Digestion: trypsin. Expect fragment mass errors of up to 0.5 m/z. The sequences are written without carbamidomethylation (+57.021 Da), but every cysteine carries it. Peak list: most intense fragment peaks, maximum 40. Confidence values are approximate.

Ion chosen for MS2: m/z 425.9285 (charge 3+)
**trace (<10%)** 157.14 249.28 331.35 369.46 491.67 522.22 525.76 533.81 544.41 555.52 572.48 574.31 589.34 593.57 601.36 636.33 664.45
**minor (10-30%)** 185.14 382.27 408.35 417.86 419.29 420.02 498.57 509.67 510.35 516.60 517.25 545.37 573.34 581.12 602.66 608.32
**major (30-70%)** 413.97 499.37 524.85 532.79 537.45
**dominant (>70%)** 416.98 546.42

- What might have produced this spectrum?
  ALKPGTYTIALK
P(correct): 0.95

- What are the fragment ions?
  546.42: y10^2, 416.98: b8^2, 420.02: precursor-H2O^3, 545.37: y5, 185.14: b2, 331.35: y3, 157.14: a2 or b3^2

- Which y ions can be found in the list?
  y3, y5 and y10.

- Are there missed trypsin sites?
  No.

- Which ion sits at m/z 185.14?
  The m/z 185.14 peak is b2, meaning the first 2 residues (AL), charge 1+.